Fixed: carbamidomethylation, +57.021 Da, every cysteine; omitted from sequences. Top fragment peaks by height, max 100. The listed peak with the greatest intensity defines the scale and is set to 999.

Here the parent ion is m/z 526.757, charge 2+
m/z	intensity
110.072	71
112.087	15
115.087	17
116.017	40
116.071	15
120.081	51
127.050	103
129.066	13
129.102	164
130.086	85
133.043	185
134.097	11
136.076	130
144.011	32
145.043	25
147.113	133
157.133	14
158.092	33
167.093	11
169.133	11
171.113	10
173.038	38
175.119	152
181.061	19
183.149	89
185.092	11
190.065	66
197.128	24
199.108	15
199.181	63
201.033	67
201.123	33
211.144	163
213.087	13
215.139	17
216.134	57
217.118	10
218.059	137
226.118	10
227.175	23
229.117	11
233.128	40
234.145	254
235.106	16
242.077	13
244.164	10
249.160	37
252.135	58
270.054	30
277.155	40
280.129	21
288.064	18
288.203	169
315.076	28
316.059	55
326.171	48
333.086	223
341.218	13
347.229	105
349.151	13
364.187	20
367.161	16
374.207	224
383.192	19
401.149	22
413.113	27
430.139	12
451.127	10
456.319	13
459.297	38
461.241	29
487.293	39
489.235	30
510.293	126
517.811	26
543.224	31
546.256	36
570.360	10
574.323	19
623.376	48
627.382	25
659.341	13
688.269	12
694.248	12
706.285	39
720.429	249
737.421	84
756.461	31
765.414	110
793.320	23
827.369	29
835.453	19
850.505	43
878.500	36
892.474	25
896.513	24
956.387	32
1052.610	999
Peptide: CGDPLYISK
Estimated confidence: near certain
Modified residues: only the fixed ones
Molecular formula: C46H73N11O15S
Monoisotopic mass: 1051.5008 Da
Cleavages seen: 8 of 8
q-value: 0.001
Order not shown by the fragments: none
Peak identities: 147.11 (y1+), 234.15 (y2+), 347.23 (y3+), 510.29 (y4+), 623.38 (y5+), 720.43 (y6+), 835.45 (y7+), 892.47 (y8+), 218.06 (b2+), 333.09 (b3+), 430.14 (b4+), 543.22 (b5+), 706.29 (b6+), 129.10 (y1-H2O+), 130.09 (y1-NH3+), 216.13 (y2-H2O+), 217.12 (y2-NH3+), 315.08 (b3-H2O+), 688.27 (b6-H2O+), 133.04 (a1+), 190.07 (a2+), 326.17 (internal-DPL), 364.19 (internal-YIS), 374.21 (internal-PLY), 383.19 (internal-GDPL), 487.29 (internal-PLYI), 489.24 (internal-DPLY), 574.32 (internal-PLYIS), 136.08 (Y immonium)

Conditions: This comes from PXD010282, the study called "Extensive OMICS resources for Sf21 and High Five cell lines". Species listed for the study: Spodoptera frugiperda and Trichoplusia ni. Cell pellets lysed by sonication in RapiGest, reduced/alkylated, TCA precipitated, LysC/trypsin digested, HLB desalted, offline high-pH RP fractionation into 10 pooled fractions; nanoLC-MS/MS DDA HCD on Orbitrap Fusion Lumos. Conditions of this sample: strain: Sf21; material: cells; extract: tryptic peptides, high pH reversed-phase prefractionated; method: MaxQuant Andromeda peak list, HCD FTMS. For digestion, trypsin was used. Processing: isotope clusters collapsed and converted to charge 1; other peaks left as measured.